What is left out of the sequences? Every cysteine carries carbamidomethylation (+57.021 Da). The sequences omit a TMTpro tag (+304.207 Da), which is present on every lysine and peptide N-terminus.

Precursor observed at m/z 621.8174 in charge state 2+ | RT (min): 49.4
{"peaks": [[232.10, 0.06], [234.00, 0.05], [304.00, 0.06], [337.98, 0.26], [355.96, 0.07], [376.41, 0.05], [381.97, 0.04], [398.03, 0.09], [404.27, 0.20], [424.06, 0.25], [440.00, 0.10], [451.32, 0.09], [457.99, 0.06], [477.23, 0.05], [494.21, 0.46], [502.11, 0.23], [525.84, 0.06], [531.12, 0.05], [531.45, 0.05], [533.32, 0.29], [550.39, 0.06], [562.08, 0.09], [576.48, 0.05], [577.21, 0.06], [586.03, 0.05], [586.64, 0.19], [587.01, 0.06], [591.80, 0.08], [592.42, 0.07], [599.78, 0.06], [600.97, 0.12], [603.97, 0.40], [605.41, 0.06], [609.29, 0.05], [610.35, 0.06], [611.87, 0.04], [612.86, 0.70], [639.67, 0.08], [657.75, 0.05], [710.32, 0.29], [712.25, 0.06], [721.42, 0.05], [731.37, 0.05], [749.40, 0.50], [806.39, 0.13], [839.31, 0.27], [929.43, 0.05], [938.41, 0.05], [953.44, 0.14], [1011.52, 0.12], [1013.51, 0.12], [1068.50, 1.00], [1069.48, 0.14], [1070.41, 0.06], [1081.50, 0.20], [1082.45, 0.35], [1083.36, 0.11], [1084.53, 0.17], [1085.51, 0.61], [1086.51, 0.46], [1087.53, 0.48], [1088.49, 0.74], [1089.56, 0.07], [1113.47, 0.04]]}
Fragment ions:
ion	m/z
a1	376.41
b1	404.27
y4-NH3	477.23
y4	494.21
b2	533.32
a3	592.42
prec-H2O(2+)	612.86
y6	710.32
a4	721.42
b4-H2O	731.37
b4	749.40
b5	806.39
y7	839.31
b6	953.44
b7	1068.50
b7 M+1	1069.48
Proposed sequence: VESEGFDR - almost certain, 99%
Calculated monoisotopic mass: 1241.6213 Da
Intensity explained: 39%
Bonds covered: 6 of 7
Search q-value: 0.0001
Order not fixed by the main ion series: S3-E4

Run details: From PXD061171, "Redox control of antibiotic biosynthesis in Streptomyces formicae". organism=Streptomyces formicae. The sample: material: whole-cell biomass; medium: SFM agar; time: 5 days growth. Enzyme used for proteolysis: trypsin. Instrument used: Orbitrap Eclipse. Fragmentation used: CID. Fragments were measured at unit resolution, so match them within 0.5 m/z.